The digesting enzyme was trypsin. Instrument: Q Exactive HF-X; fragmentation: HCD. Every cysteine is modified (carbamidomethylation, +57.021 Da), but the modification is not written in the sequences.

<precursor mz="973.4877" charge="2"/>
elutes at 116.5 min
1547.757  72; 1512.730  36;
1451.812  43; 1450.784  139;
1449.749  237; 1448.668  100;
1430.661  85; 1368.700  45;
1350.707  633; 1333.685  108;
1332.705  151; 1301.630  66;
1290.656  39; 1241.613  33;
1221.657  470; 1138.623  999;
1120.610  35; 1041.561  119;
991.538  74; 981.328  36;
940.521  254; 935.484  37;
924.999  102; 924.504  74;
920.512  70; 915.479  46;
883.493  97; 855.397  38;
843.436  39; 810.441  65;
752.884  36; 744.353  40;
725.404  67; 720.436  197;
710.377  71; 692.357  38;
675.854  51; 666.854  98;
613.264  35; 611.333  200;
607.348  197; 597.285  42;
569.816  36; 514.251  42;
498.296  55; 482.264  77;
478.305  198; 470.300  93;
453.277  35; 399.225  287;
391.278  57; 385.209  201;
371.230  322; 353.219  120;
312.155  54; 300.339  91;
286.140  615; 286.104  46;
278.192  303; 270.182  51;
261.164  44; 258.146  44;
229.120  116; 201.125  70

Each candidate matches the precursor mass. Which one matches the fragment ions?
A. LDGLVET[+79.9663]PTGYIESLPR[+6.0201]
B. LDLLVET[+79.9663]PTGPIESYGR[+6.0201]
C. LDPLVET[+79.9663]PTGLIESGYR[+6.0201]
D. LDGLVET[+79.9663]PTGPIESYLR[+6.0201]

Choice A, LDGLVET[+79.9663]PTGYIESLPR[+6.0201]. Matching b and y ions: 16 for A, 1 for B, 1 for C and 11 for D.

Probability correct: 99%
Fragment matches:
  1138.623 y10
  1350.707 y12-H3PO4
  286.140 b3
  1221.657 y11-H3PO4
  371.230 a4
  278.192 y2
  399.225 b4
  940.521 y8
  1449.749 y13-H3PO4
  385.209 internal-DGLV
  611.333 y11-H3PO4^2
  478.305 y4
  607.348 y5
  720.436 y6
  1041.561 y9
  229.120 b2
  924.999 precursor-H3PO4^2 iso1
  1448.668 y12
  883.493 y7
  470.300 a5
  1430.661 y12-H2O
  924.504 precursor-H3PO4^2
  1547.757 y13
  710.377 b7-H3PO4
  201.125 a2
  1301.630 y11-H2O
  810.441 y15-H3PO4^2
  391.278 y3
  498.296 b5
  270.182 internal-GLV
  675.854 y12-H3PO4^2
  258.146 a3
  261.164 y2-NH3
  569.816 y10^2
  1120.610 y10-H2O